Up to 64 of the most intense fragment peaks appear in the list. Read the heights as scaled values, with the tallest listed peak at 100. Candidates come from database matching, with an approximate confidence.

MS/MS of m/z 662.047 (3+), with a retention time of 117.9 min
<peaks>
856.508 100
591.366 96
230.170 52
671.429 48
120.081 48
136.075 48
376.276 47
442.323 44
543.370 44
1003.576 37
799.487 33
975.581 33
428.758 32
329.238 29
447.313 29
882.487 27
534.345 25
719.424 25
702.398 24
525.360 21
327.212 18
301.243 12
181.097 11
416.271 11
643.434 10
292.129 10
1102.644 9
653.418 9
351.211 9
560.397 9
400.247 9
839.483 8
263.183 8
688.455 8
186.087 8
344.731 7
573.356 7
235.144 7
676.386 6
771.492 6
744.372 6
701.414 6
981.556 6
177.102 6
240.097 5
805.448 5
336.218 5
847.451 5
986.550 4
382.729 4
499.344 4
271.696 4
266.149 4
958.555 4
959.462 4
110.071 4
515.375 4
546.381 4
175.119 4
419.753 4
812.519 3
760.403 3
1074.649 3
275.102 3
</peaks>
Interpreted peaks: 376.276: y1 +K[TMT6plex]; 447.313: y2 +A; 534.345: y3 +S; 591.366: y4 +G; 719.424: y5 +Q; 882.487: y6 +Y; 981.556: y7 +V; 329.238: b1 +[TMT6plex]-V; 442.323: b2 +L; 543.370: b3 +T; 671.429: b4 +Q; 799.487: b5 +Q; 856.508: b6 +G; 1003.576: b7 +F; 1102.644: b8 +V; 573.356: y4-H2O; 701.414: y5-H2O; 702.398: y5-NH3; 351.211: y5-H2O++; 525.360: b3-H2O; 653.418: b4-H2O; 839.483: b6-NH3; 986.550: b7-NH3; 301.243: a1; 515.375: a3; 643.434: a4; 771.492: a5; 975.581: a7; 1074.649: a8; 186.087: QG internal; 292.129: YQ internal; 120.081: Imm-F; 136.075: Imm-Y; 230.170: whole tag
Best candidate: [TMT6plex]-VLTQQGFVYQGSAK[TMT6plex]
P(correct): 0.99
PTMs: a TMT 6/10/11-plex tag on the N-terminus and a TMT 6/10/11-plex tag on K14
Calculated monoisotopic mass: 1983.1195 Da
Intensity explained: 82%
Bond coverage: 13 of 13
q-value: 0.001
Protein match: Protein-glutamine gamma-glutamyltransferase 2 (TGM2, A0A0B8RZZ6)
Residues: 160-173
Species: Sus scrofa

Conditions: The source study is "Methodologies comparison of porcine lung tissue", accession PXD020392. The sample derives from Sus scrofa domesticus. Lung proteins extracted by boiling in SDS/NP-40 lysis buffer, BCA and in-gel quantitation, TMT 11-plex labelling, peptide fractionation, Orbitrap LC-MS with MS2, SPS-MS3 or RTS-MS3 acquisition. Sample details: material: lung tissue; tmt mix: control and hydrogen sulfide inhalation lung samples; fraction: fraction 4. The digesting enzyme was trypsin. MS2 spectra: HCD, acquired on Orbitrap Fusion Lumos.